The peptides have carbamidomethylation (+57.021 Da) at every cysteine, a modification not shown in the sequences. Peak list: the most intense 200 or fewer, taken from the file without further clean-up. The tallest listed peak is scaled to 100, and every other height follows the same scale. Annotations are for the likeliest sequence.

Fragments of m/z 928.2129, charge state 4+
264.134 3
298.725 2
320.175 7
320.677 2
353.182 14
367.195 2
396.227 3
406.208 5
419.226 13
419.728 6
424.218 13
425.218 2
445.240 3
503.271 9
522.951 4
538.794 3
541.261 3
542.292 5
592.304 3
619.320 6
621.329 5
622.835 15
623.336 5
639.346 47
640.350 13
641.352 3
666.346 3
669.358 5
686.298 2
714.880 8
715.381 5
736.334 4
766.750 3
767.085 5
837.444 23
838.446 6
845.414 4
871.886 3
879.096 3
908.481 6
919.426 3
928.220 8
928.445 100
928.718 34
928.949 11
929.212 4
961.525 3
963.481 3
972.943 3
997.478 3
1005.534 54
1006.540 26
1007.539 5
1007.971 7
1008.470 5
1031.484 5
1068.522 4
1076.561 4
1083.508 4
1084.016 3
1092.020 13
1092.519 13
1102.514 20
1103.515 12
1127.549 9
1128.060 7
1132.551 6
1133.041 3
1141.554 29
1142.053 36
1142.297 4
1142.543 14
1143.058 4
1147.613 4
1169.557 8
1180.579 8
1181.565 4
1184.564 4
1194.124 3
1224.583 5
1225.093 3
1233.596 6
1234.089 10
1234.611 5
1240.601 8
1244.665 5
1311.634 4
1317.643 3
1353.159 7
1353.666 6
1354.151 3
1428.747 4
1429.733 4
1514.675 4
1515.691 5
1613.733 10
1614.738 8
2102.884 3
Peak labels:
| m/z | ion |
|---|---|
| 320.175 | y7++ |
| 320.677 | y7++ isotope |
| 353.182 | internal PSPA |
| 367.195 | internal PAPT |
| 419.226 | y9++ |
| 419.728 | y9++ isotope |
| 424.218 | internal PSPAA |
| 425.218 | internal PSPAA isotope |
| 445.240 | y5+ |
| 503.271 | y11++ |
| 538.794 | y12++ |
| 542.292 | y6+ |
| 619.320 | b5+ |
| 621.329 | y7-H2O+ |
| 622.835 | y14++ |
| 623.336 | y14++ isotope |
| 639.346 | y7+ |
| 640.350 | y7+ isotope |
| 641.352 | y7+ 2nd isotope |
| 666.346 | y15++ |
| 714.880 | y16++ |
| 715.381 | y16++ isotope |
| 837.444 | y9+ |
| 838.446 | y9+ isotope |
| 845.414 | b7+ |
| 908.481 | y10+ |
| 1005.534 | y11+ |
| 1006.540 | y11+ isotope |
| 1007.539 | y11+ 2nd isotope |
| 1007.971 | b19++ |
| 1008.470 | b19++ isotope |
| 1031.484 | b9+ |
| 1076.561 | y12+ |
| 1083.508 | b21-NH3++ |
| 1084.016 | b21-NH3++ isotope |
| 1092.020 | b21++ |
| 1092.519 | b21++ isotope |
| 1102.514 | b10+ |
| 1103.515 | b10+ isotope |
| 1132.551 | b22-H2O++ |
| 1141.554 | b22++ |
| 1142.053 | b22++ isotope |
| 1147.613 | y13+ |
| 1169.557 | b36+++ |
| 1181.565 | b11-H2O+ |
| 1224.583 | b24-H2O++ |
| 1225.093 | b24-H2O++ isotope |
| 1233.596 | b24++ |
| 1234.089 | b24++ isotope |
| 1244.665 | y14+ |
| 1317.643 | b26++ |
| 1353.159 | b27++ |
| 1353.666 | b27++ isotope |
| 1428.747 | y16+ |
| 1514.675 | b14+ |
| 1515.691 | b14+ isotope |
| 1613.733 | b15+ |
| 1614.738 | b15+ isotope |
Rank 1: LADYRPEGEAPGEEVKSDAPAVPSPAAPAPTPPPSGGK, almost certain, 99%
Modified residues: none
Molecular formula: C163H253N43O56
Calculated mass: 3708.8271 Da
Mass error: -1.2 ppm
Bonds covered: 20 of 37
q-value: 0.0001
Protein match: Dihydrolipoamide acetyltransferase (ECC02_009508, A0A7J6XTZ5)
Position in protein: 96-133
Observed mass: 3708.822 Da

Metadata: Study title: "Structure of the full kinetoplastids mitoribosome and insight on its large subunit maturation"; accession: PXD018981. Species listed for the study: Leishmania tarentolae and Trypanosoma cruzi cruzi. The proteins were cleaved with trypsin. MS used: Q Exactive.